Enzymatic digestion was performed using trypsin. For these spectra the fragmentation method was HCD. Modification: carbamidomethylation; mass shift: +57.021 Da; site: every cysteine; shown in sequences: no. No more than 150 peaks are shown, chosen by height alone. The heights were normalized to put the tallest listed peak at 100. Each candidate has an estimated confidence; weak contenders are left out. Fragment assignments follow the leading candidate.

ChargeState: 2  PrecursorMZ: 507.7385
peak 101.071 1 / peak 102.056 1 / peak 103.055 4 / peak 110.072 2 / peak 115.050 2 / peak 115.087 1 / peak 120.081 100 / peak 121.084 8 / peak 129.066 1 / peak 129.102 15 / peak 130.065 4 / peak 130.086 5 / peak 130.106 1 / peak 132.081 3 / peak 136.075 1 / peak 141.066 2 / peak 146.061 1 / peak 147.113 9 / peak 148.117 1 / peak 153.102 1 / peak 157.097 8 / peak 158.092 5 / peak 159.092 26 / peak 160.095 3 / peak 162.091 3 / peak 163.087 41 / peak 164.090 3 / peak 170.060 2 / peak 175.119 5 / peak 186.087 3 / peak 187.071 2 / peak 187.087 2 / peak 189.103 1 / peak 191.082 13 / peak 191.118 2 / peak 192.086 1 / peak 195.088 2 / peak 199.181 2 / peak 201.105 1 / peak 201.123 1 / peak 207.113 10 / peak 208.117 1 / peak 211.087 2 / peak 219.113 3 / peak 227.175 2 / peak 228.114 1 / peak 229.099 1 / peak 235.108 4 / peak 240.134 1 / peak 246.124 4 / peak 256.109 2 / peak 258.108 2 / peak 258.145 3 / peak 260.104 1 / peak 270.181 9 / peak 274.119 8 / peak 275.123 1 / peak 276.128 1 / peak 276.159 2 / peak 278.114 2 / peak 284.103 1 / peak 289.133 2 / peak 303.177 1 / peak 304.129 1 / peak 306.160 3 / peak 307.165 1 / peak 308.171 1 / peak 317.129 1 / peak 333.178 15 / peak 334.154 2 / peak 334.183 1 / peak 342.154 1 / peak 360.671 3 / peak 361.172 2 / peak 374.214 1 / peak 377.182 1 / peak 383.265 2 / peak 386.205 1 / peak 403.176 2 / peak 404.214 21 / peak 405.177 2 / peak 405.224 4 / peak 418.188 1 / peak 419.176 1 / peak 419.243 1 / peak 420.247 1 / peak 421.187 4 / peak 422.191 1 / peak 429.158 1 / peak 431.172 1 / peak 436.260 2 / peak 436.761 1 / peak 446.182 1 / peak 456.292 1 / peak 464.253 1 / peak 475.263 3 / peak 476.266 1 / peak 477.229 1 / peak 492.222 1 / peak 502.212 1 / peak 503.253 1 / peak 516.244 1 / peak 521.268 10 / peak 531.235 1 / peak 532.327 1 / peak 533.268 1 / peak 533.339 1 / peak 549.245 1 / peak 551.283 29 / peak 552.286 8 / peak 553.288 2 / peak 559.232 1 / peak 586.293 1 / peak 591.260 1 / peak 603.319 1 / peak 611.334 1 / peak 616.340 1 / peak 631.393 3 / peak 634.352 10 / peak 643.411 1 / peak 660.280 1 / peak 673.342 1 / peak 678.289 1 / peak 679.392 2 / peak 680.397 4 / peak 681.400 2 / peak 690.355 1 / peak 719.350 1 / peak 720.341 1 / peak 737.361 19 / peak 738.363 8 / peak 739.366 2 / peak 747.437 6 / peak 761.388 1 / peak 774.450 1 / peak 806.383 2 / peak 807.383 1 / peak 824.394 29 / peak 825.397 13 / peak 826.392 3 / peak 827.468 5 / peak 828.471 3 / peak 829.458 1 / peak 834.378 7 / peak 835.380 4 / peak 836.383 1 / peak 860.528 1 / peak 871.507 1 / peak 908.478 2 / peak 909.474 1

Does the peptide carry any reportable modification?
Yes. Modification entry: carbamylation on the N-terminus.

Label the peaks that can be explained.
mz,ion
147.113,y1
276.159,y2
333.178,y3
404.214,y4
551.283,y5
737.361,y6
824.394,y7
191.082,b1
278.114,b2
129.102,y1-H2O
130.086,y1-NH3
258.145,y2-H2O
386.205,y4-H2O
533.268,y5-H2O
719.350,y6-H2O
720.341,y6-NH3
360.671,y6-NH3++
806.383,y7-H2O
260.104,b2-H2O
446.182,b3-H2O
163.087,a1
101.071,AG-CO internal
129.066,AG internal
187.071,GE internal
191.118,FA-CO internal
219.113,FA internal
246.124,SW-CO internal
256.109,SW-H2O internal
258.108,AGE internal
274.119,SW internal
306.160,WF-CO internal
334.154,WF internal
403.176,SWF-H2O internal
405.177,FAGE internal
421.187,SWF internal
492.222,SWFA internal
102.056,E immonium
120.081,F immonium
159.092,W immonium
121.084,F immonium 13C
130.106,y1-H2O 13C
148.117,y1 13C
160.095,W immonium 13C
164.090,a1 13C
192.086,b1 13C
275.123,SW internal 13C
307.165,WF-CO internal 13C
334.183,y3 13C
361.172,y6-NH3++ 13C
422.191,SWF internal 13C
552.286,y5 13C
553.288,y5 13C2
738.363,y6 13C
739.366,y6 13C2
807.383,y7-H2O 13C
825.397,y7 13C

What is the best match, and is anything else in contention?
  (carb)-FSWFAGEK (confident, 99%)

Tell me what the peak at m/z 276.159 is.
m/z 276.159 is identified as y2, representing the last 2 residues (EK), charge 1+.

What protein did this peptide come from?
Glutathione S-transferase Mu 3 (GSTM3, P21266), residues 149 to 156.

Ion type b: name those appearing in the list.
b1 and b2.